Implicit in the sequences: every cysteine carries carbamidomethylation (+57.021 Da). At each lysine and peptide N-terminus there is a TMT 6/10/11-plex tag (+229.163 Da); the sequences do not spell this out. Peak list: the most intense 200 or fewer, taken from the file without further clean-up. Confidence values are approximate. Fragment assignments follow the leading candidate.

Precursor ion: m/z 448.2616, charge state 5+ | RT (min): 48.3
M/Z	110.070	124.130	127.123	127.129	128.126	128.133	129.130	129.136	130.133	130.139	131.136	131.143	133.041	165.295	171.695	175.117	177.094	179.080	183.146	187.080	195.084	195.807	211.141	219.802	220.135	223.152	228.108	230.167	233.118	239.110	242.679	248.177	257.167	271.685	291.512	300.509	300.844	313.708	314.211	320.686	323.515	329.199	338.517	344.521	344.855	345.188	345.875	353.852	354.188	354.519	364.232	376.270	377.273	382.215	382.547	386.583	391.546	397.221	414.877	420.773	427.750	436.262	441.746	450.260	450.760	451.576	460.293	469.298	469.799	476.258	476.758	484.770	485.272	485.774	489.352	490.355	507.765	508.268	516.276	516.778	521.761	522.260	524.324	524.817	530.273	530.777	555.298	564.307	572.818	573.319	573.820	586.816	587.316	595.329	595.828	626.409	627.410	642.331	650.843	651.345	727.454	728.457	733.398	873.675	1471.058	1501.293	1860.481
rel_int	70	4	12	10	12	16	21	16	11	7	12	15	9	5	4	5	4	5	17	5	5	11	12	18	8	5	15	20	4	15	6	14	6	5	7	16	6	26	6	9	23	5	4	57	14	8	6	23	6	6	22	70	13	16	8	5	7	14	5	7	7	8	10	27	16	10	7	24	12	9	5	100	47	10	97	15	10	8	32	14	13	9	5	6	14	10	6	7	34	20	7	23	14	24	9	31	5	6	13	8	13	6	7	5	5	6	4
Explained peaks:
110.070 immonium H
127.123 reporter
127.129 reporter
128.126 reporter
128.133 reporter
129.130 reporter
129.136 reporter
130.133 reporter
130.139 reporter
131.136 reporter
131.143 reporter
133.041 immonium C(cam)
183.146 internal PL-CO
211.141 internal PL
219.802 b3+++
220.135 b3+++ 13C
230.167 whole tag
239.110 internal TH
271.685 b2++
300.509 b5+++
300.844 b5+++ 13C
313.708 y3++
314.211 y3++ 13C
320.686 b3-NH3++
329.199 b3++
353.852 b6+++
354.188 b6+++ 13C
354.519 b6+++ 13C2
364.232 y4++
376.270 y1
377.273 y1 13C
391.546 b7+++
420.773 y5++
441.746 b5-NH3++
450.260 b5++
450.760 b5++ 13C
460.293 y6-H2O++
469.298 y6++
469.799 y6++ 13C
489.352 y2
490.355 y2 13C
521.761 b6-NH3++
522.260 b6-NH3++ 13C
524.324 y7-H2O++
524.817 y7-NH3++
530.273 b6++
530.777 b6++ 13C
586.816 b7++
587.316 b7++ 13C
626.409 y3
627.410 y3 13C
642.331 b8-NH3++
650.843 b8++
651.345 b8++ 13C
727.454 y4
728.457 y4 13C
Candidate: RRDIECLQPLTHLK
Probability: 90%
Modified residues: only the fixed ones
Calculated monoisotopic mass: 2236.2880 Da
Error: -7.3 ppm
Bond coverage: 11 of 13
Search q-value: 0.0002
Source protein: Protein tyrosine phosphatase domain-containing protein 1 (Ptpdc1, Q6NZK8)
Position in protein: 375-388
Protein's organism: Mus musculus
Precursor neutral mass: 2236.272 Da
Residues whose order the peaks leave open: R1-R2, I4-E5

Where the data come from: Source species: Mus musculus. The protease here was trypsin. Spectra were acquired by HCD fragmentation; the instrument was Orbitrap Exploris 240.